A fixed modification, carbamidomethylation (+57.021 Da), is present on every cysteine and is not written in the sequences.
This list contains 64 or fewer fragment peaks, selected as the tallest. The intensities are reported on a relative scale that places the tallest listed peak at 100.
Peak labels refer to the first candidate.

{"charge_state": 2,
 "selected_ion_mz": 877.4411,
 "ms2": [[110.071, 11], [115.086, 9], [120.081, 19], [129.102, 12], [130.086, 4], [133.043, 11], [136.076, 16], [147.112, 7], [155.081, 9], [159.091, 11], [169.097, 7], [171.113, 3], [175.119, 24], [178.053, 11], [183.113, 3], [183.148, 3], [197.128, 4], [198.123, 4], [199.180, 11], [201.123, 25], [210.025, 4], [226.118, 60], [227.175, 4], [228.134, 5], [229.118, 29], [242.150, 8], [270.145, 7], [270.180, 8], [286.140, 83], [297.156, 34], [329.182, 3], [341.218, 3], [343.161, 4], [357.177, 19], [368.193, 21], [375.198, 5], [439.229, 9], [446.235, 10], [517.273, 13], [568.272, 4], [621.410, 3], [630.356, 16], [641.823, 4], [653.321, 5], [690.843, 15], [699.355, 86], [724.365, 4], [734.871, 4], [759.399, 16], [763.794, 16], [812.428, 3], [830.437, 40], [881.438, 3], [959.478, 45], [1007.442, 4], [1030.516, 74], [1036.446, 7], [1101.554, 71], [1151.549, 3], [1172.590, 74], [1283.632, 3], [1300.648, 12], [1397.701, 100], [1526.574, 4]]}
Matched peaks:
169.097  int AP
171.113  int LG
175.119  y1
198.123  int PQ-CO
201.123  a2
226.118  int PQ
229.118  b2
242.150  int LGA
286.140  b3
297.156  int APQ
329.182  a4
343.161  int AAAE
357.177  b4
368.193  int APQA
375.198  y3
439.229  int PQAAA
446.235  y4
517.273  y5
568.272  int PQAAAE
630.356  y6
641.823  y13-H2O++
653.321  b7
690.843  y14-NH3++
699.355  y14++
724.365  b8
734.871  y15++
759.399  y7
812.428  y8-H2O
830.437  y8
959.478  y9
1030.516  y10
1101.554  y11
1172.590  y12
1283.632  y13-NH3
1300.648  y13
1397.701  y14
Peptide candidates:
  DLGAPQAAAEAELAAAQ[Deamidated]R [0.98]
Modifications: deamidation on Q17
Formula: C73H120N22O28
Theoretical neutral mass: 1752.8642 Da
Mass error: +1.9 ppm
Backbone bonds with an ion: 15 of 17
Organism: Homo sapiens
Order not fixed by the main ion series: D1-L2, A16-Q17

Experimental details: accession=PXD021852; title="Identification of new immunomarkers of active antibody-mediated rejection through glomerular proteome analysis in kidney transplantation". The sample was taken from Homo sapiens. Sample details: material: laser-microdissected glomeruli from FFPE kidney allograft biopsy. enzyme=trypsin. Instrument | Orbitrap Fusion Lumos.